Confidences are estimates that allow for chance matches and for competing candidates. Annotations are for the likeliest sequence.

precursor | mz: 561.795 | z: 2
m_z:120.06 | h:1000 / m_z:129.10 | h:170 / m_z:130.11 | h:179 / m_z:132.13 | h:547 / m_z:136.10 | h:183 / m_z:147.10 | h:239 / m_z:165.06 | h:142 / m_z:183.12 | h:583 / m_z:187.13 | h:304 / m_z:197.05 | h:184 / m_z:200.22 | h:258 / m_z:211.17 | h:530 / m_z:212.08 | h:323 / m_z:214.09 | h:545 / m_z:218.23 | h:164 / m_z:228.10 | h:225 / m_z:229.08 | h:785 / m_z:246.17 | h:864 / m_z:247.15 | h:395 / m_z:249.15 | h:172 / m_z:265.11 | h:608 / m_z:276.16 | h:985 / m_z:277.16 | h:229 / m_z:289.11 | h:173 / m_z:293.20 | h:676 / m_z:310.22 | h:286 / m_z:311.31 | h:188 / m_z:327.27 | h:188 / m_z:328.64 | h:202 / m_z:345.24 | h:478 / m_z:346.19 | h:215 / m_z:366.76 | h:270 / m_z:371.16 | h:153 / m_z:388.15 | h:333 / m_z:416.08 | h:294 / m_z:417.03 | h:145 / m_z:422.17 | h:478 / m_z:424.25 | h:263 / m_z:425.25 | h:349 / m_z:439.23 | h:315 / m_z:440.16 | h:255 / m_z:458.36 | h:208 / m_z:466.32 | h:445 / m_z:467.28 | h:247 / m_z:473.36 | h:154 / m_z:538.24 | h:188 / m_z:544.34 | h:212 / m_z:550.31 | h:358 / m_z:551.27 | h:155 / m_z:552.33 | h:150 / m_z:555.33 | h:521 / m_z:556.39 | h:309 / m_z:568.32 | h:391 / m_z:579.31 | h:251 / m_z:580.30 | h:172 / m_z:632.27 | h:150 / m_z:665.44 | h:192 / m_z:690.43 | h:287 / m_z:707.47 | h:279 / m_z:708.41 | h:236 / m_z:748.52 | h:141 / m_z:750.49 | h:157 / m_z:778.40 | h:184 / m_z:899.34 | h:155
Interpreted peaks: 132.13 y1, 246.17 y2, 345.24 y3, 458.36 y4, 555.33 y5, 293.20 b2, 440.16 b3, 568.32 b4, 778.40 b6, 228.10 y2-18, 327.27 y3-18, 422.17 b3-18, 265.11 a2, 665.44 b5 or y6-18, 120.06 imm(F), 136.10 imm(Y)
Proposed sequence: EYFQPIVNL
Certainty: 0.99
Runners-up: none close
Mods: none
Chemical formula: C54H79N11O15
Explained intensity: 34%
Bond coverage: 7 of 8
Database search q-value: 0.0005
Protein match: Copper amine oxidase-like N-terminal domain-containing protein (Ccel_3032, B8I8Z2)
Location: 201-209
Neutral mass: 1121.575 Da
Specificity: one end was not made by the enzyme
Order not fixed by the main ion series: E1-Y2

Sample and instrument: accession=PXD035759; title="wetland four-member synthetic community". A four-species synthetic wetland community (cellulolytic fermenter, sulfate reducer, hydrogenotrophic and acetoclastic methanogens) was grown on cellulose for 7 days, with or without daily sulfate addition, to study cross-feeding and the response to sulfate intrusion. Sample conditions: organism: Ruminiclostridium cellulolyticum + Desulfovibrio vulgaris + Methanospirillum hungatei + Methanosaeta concilii; strain: H10 + Hildenborough + JF-1 + GP6; material: cells (quad-culture cell pellet); medium: modified VM medium with 10 g/L cellulose. Enzyme: trypsin. The instrument in this experiment was LTQ Orbitrap Elite; ions were fragmented by HCD. Fragment m/z values are accurate only to about 0.5.